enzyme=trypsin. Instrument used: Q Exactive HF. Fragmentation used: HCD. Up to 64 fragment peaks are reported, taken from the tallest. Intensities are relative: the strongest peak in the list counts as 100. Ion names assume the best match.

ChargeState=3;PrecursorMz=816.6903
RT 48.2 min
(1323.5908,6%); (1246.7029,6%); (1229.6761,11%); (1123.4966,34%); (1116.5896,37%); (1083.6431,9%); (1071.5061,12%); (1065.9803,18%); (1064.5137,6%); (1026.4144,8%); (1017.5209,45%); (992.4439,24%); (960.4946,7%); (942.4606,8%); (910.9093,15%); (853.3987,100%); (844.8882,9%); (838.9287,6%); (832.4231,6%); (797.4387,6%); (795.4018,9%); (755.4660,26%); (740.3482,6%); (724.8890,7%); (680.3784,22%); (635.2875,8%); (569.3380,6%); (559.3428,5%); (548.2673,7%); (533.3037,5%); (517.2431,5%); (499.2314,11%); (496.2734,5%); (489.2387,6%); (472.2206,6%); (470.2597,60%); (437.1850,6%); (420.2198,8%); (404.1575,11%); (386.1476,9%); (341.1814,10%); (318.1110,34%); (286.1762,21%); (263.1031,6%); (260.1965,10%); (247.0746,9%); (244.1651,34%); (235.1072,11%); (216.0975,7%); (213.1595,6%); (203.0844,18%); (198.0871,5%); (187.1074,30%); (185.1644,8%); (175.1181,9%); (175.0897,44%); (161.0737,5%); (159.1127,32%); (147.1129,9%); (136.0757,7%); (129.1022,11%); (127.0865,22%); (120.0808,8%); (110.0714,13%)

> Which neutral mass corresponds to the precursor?
It comes to 2447.049 Da, via (m/z − 1.00728) × 3.

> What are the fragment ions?
110.0714 is imm(H); 120.0808 is imm(F); 136.0757 is imm(Y); 175.0897 is a2; 175.1181 is y1; 203.0844 is b2; 235.1072 is int. DF-28; 247.0746 is int. MD; 263.1031 is int. DF; 318.1110 is b3; 420.2198 is y4; 533.3037 is y5; 635.2875 is int. PERHD; 680.3784 is y6; 740.3482 is y12^2+; 795.4018 is y7; 844.8882 is y14-17^2+; 853.3987 is y14^2+; 910.9093 is y15^2+; 942.4606 is y8; 992.4439 is y16^2+; 1065.9803 is y17^2+; 1071.5061 is y9; 1123.4966 is y18^2+; 1323.5908 is y11

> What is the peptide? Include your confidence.
AMDFYDPERHDEFDFISGTR
Assignment confidence: almost certain, 99%

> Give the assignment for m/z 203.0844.
That peak, m/z 203.0844, is b2: the first 2 residues (AM), charge 1+.

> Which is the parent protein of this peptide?
3'-phosphoadenosine 5'-phosphosulfate synthase 2 (PAPSS2, A0AAA9SQ55), residues 567 to 586.

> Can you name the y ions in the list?
y1, y4, y5, y6, y7, y8, y9, y11, y12, y14, y15, y16, y17 and y18.